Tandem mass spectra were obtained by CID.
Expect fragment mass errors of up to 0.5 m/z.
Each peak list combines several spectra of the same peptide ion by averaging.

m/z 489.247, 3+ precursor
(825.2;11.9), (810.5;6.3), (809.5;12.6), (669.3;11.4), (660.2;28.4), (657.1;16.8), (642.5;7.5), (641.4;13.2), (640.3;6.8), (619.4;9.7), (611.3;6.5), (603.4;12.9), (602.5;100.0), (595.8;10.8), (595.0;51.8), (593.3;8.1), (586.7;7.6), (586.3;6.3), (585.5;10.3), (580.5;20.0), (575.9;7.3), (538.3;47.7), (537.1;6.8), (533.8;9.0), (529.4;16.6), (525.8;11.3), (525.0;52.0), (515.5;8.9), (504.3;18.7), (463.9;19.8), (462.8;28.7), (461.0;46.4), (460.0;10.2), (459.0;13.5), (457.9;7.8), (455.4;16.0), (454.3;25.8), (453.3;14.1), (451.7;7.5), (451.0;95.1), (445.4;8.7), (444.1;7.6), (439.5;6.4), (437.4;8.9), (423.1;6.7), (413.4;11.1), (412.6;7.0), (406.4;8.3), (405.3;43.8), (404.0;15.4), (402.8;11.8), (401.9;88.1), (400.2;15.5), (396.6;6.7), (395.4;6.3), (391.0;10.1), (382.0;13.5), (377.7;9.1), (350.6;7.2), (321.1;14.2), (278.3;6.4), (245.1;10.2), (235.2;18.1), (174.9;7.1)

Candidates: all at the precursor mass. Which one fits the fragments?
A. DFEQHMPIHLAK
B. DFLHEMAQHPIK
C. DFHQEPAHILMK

Pick C, DFHQEPAHILMK.

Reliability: 99%
Peak identities: 235.2 [a2], 245.1 [b2-H2O], 278.3 [y2], 377.7 [b6 2+], 400.2 [b3], 401.9 [y10 3+], 405.3 [y7 2+], 413.4 [b7 2+], 451.0 [y11 3+], 504.3 [y4], 525.0 [y9-H2O 2+], 529.4 [b9-H2O 2+], 533.8 [y9 2+], 538.3 [b9 2+], 595.0 [b10 2+], 602.5 [y10 2+], 640.3 [b5-NH3], 641.4 [y5], 657.1 [b5], 660.2 [b11 2+], 809.5 [y7], 810.5 [y7 isotope], 825.2 [b7]